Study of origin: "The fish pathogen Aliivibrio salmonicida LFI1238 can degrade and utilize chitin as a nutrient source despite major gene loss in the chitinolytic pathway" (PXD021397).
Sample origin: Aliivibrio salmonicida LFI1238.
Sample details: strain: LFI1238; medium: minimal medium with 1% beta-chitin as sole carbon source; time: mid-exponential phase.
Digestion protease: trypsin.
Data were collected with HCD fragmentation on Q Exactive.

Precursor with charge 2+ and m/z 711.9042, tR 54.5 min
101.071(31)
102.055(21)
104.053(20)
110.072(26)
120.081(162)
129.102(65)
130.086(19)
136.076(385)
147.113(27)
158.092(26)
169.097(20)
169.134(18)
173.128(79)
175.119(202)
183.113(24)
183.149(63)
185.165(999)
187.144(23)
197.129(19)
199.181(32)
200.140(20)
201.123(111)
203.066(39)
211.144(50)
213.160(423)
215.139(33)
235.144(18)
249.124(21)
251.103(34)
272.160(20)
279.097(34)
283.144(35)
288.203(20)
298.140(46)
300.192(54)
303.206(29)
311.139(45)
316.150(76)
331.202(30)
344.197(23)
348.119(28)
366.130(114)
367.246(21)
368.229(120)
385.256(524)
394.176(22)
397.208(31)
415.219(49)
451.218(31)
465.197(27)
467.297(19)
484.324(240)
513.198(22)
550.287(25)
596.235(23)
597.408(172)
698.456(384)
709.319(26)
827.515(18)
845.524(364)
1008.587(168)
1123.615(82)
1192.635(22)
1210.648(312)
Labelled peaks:
| m/z | ion |
|---|---|
| 185.17 | a2 |
| 385.26 | y3 |
| 213.16 | b2 |
| 136.08 | imm. Y |
| 698.46 | y6 |
| 845.52 | y7 |
| 1210.65 | y10 |
| 484.32 | y4 |
| 175.12 | y1 |
| 597.41 | y5 |
| 1008.59 | y8 |
| 120.08 | imm. F |
| 368.23 | y3-17 |
| 366.13 | internal SDY |
| 201.12 | internal LS |
| 1123.62 | y9 |
| 173.13 | internal LS-28 |
| 316.15 | internal LSD |
| 183.15 | internal PI-28 |
| 300.19 | b3 |
| 211.14 | internal PI |
| 415.22 | b4 |
| 298.14 | internal LSD-18 |
| 311.14 | internal YF |
| 203.07 | internal SD |
| 283.14 | internal YF-28 |
| 251.10 | internal DY-28 |
| 279.10 | internal DY |
| 215.14 | internal TL |
| 397.21 | b4-18 |
| 348.12 | internal SDY-18 |
| 158.09 | y1-17 |
| 183.11 | internal LS-18 |
| 187.14 | internal TL-28 |
| 1192.64 | y10-18 |
| 513.20 | internal SDYF |
| 367.25 | y3-18 |
| 249.12 | internal FT |
| 288.20 | y2 |
| 197.13 | internal VP |
| 467.30 | y4-17 |
| 827.52 | y7-18 |
| 169.13 | internal VP-28 |
ID: VLSDYFTLVPIR
Conf.: high
Competing matches: none
Chemical formula: C68H107N15O18
Explained intensity: 91%
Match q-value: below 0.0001
From protein: Membrane protein (VSAL_I1825, B6ENL7)
Protein positions: 133-144
Species: Aliivibrio salmonicida
Observed mass: 1421.794 Da
Stretches of unproven order: V1-L2